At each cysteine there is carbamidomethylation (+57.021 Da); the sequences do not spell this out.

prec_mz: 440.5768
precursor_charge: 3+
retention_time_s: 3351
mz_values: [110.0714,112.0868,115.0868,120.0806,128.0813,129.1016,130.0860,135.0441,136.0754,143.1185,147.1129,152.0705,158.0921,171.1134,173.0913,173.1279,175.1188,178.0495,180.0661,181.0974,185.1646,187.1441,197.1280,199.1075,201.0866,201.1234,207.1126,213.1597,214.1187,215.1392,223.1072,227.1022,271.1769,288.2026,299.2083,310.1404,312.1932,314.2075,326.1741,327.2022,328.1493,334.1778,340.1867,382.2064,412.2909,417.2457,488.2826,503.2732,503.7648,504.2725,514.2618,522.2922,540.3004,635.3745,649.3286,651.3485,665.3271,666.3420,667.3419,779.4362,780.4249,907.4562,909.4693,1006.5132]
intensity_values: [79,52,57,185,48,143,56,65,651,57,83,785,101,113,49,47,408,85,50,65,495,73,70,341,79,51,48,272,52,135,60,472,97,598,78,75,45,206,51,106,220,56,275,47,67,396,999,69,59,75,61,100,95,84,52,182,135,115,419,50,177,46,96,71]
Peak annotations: none
What it could be: none found
Precursor neutral mass: 1318.709 Da

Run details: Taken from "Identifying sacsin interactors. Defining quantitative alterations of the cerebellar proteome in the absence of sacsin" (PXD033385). The study's record names Homo sapiens and Mus musculus. Conditions of this sample: strain: C57BL/6; material: cerebellum; genotype: wild type; extract: whole tissue lysate (8 M urea); method: Orbitrap Exploris 480. Cleavage enzyme: trypsin. MS2 fragmentation method: HCD.